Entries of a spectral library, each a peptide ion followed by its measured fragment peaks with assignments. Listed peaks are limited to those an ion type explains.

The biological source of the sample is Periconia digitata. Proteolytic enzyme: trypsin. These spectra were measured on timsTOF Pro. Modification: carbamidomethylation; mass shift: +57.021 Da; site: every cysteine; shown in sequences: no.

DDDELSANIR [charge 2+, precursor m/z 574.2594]
231.056 = 2 b2; 245.073 = 3 internal DE; 346.085 = 12 b3
358.156 = 4 internal DEL; 360.101 = 2 internal DDE; 402.241 = 6 y3
445.190 = 2 internal DELS; 447.130 = 6 a4; 457.118 = 2 b4-18
473.276 = 19 y4; 475.126 = 22 b4; 543.283 = 3 y5-17
560.214 = 6 a5; 560.309 = 100 y5; 565.254 = 2 precursor-18^2
570.199 = 2 b5-18; 588.209 = 9 b5; 655.383 = 4 y6-18
656.367 = 2 y6-17; 657.229 = 2 b6-18; 673.392 = 77 y6
675.241 = 3 b6; 784.424 = 6 y7-18; 802.436 = 30 y7
899.446 = 5 y8-18; 917.462 = 35 y8
Confidence in the match: secure, 99%

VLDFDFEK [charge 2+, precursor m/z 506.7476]
423.223 = 6 y3; 685.313 = 14 y5; 782.328 = 3 y6-18
800.336 = 100 y6; 895.407 = 3 y7-18; 913.427 = 48 y7
Confidence in the match: secure, 99%

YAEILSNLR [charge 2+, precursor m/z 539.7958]
207.108 = 2 a2; 235.103 = 5 b2; 288.203 = 2 y2
364.149 = 19 b3; 384.231 = 2 y3-18; 402.240 = 2 y3
477.228 = 6 b4; 489.274 = 37 y4; 572.301 = 2 b5-18
584.347 = 2 y5-18; 602.359 = 81 y5; 697.438 = 2 y6-18
715.440 = 85 y6; 826.470 = 7 y7-18; 844.483 = 100 y7
897.510 = 4 y8-18; 915.523 = 44 y8
Confidence in the match: secure, 99%

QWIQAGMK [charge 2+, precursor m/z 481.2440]
287.148 = 6 a2; 297.128 = 8 b2-18; 298.115 = 3 b2-17
335.172 = 8 y3; 406.206 = 33 y4; 411.199 = 7 b3-17
428.223 = 5 b3; 517.238 = 38 y5-17; 534.265 = 59 y5
538.281 = 8 b4-18; 609.299 = 5 b5-18; 630.323 = 3 y6-17
647.351 = 100 y6; 666.334 = 29 b6-18; 797.372 = 6 b7-18
833.427 = 30 y7
Confidence in the match: secure, 99%

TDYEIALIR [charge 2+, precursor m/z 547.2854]
380.143 = 7 b3; 408.135 = 11 internal DYE; 472.318 = 58 y4
509.187 = 6 b4; 538.290 = 15 precursor-18^2; 568.379 = 6 y5-17
585.404 = 98 y5; 714.446 = 100 y6; 877.509 = 100 y7
992.531 = 8 y8
Confidence in the match: probable, 90%

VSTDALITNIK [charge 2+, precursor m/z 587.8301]
401.200 = 11 internal TDAL; 475.283 = 31 y4; 701.450 = 100 y6
772.481 = 51 y7; 887.510 = 48 y8; 970.537 = 20 y9-18
988.571 = 29 y9; 1075.592 = 33 y10
Confidence in the match: secure, 99%